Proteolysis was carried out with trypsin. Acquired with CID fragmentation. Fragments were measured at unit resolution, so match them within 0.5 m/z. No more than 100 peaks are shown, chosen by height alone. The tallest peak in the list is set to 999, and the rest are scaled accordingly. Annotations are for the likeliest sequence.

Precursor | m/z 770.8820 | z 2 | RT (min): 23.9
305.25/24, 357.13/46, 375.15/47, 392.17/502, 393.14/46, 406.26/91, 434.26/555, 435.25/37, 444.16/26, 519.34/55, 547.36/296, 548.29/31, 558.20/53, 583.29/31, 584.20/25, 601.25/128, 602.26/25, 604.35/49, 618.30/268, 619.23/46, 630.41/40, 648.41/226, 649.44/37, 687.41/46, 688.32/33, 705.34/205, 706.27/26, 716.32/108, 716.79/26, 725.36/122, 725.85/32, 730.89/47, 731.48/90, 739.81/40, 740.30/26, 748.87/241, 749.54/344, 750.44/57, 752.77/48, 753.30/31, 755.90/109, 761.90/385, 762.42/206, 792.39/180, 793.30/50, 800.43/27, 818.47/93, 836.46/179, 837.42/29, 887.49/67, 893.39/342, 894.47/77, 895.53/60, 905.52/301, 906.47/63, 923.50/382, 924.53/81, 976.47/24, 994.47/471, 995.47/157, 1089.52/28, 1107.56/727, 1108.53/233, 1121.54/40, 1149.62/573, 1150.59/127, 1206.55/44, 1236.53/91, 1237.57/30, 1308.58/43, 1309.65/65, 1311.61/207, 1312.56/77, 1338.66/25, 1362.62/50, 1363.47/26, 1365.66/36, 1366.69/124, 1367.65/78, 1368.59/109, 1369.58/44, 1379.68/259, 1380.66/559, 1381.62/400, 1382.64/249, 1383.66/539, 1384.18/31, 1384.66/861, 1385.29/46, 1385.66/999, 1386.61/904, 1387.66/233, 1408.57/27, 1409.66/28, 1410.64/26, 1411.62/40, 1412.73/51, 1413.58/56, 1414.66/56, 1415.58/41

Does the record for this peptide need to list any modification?
Yes. Modification(s): a TMTpro tag on the N-terminus and carbamidomethylation on C10.

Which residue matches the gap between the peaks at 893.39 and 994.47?
The spacing comes out at 101.08. That corresponds to threonine (T), residue mass 101.05.

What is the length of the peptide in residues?
Residue count: 11.

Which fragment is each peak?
{"392.17": "y3 +GC[Carbamidomethyl]R", "618.30": "y5 +PE", "705.34": "y6 +S", "792.39": "y7 +S", "893.39": "y8 +T", "994.47": "y9 +T", "1107.56": "y10 +L", "434.26": "b1 +[TMTpro]-E", "547.36": "b2 +L", "648.41": "b3 +T", "749.54": "b4 +T", "836.46": "b5 +S", "923.50": "b6 +S", "1149.62": "b8 +PE", "1206.55": "b9 +G", "1366.69": "b10 +C[Carbamidomethyl]", "375.15": "y3-NH3", "601.25": "y5-NH3", "976.47": "y9-H2O", "1089.52": "y10-H2O", "630.41": "b3-H2O", "731.48": "b4-H2O", "818.47": "b5-H2O", "905.52": "b6-H2O", "406.26": "a1", "519.34": "a2", "1338.66": "a10", "761.90": "precursor-H2O(2+)", "393.14": "y3 13C", "435.25": "b1 13C", "548.29": "b2 13C", "602.26": "y5-NH3 13C", "619.23": "y5 13C", "649.44": "b3 13C", "706.27": "y6 13C", "750.44": "b4 13C", "793.30": "y7 13C", "837.42": "b5 13C", "894.47": "y8 13C", "906.47": "b6-H2O 13C", "924.53": "b6 13C", "995.47": "y9 13C", "1108.53": "y10 13C", "1150.59": "b8 13C", "1367.65": "b10 13C"}

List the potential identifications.
[TMTpro]-ELTTSSPEGC[Carbamidomethyl]R
Est. probability: 99%
Alternative assignments: -

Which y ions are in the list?
y3, y5, y6, y7, y8, y9 and y10.